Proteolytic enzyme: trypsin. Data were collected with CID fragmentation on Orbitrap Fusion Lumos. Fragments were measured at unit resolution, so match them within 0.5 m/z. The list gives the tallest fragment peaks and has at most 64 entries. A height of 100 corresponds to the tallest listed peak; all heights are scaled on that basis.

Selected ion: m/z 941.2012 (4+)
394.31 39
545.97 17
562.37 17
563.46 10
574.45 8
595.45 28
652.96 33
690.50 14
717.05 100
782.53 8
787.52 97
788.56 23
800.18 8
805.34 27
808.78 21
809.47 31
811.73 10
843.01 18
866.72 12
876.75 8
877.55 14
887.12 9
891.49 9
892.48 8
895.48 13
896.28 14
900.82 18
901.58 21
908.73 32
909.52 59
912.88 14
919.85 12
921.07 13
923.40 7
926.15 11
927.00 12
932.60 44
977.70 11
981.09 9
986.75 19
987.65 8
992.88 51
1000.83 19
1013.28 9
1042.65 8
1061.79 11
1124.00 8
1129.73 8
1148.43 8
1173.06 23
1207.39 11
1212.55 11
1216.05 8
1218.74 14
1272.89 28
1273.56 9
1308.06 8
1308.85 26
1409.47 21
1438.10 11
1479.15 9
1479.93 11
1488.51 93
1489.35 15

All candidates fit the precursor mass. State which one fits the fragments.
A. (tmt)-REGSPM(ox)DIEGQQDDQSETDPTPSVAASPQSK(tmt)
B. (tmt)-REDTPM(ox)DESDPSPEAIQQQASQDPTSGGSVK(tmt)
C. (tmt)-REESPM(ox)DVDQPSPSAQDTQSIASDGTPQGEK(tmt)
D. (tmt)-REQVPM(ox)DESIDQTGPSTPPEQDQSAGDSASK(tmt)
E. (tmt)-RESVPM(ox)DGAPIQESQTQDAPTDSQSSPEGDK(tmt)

C: (tmt)-REESPM(ox)DVDQPSPSAQDTQSIASDGTPQGEK(tmt). Ion types: b and y; matched: 1 for A, 3 for B, 20 for C, 1 for D and 4 for E.

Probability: 99%
Peak identities: 394.31 = y5++, 545.97 = b7++, 562.37 = y3, 574.45 = y9++, 595.45 = b8++, 652.96 = b9++, 690.50 = y4, 717.05 = b10++, 787.52 = y5, 788.56 = y5 isotope, 808.78 = b12++, 1000.83 = b16++, 1042.65 = y8-H2O, 1216.05 = b20++, 1218.74 = y10, 1272.89 = b21++, 1308.06 = b22++, 1409.47 = b24++, 1438.10 = b25++, 1479.15 = b26-H2O++, 1488.51 = b26++